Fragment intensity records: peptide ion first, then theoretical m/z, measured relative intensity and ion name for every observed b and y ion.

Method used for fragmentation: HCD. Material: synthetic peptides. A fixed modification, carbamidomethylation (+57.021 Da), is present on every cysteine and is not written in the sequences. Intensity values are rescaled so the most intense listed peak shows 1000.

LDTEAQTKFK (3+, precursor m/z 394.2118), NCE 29
851.462;287 = y7 / 722.420;1000 = y6 / 651.382;254 = y5 / 534.272;221 = y9 2+ / 523.324;648 = y4
476.759;248 = y8 2+ / 426.235;82 = y7 2+ / 422.276;167 = y3 / 294.181;526 = y2 / 229.118;257 = b2
147.113;772 = y1

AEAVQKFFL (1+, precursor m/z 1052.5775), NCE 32
921.483;225 = b8 / 774.414;711 = b7 / 682.392;141 = y5 / 627.346;115 = b6 / 554.334;366 = y4
499.251;214 = b5 / 371.193;414 = b4 / 272.124;1000 = b3 / 201.087;318 = b2

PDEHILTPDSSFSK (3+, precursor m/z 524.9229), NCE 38
981.489;54 = y9 / 868.405;125 = y8 / 806.404;47 = b7 / 767.357;512 = y7 / 738.354;41 = y13 2+
705.357;84 = b6 / 670.312;299 = b12 2+ / 670.304;299 = y6 / 592.273;438 = b5 / 555.277;289 = y5
479.188;1000 = b4 / 468.245;102 = y4 / 384.182;298 = y7 2+ / 381.213;122 = y3 / 353.182;97 = b6 2+
342.130;72 = b3 / 296.640;164 = b5 2+ / 240.098;124 = b4 2+ / 234.145;191 = y2 / 213.087;208 = b2
147.113;506 = y1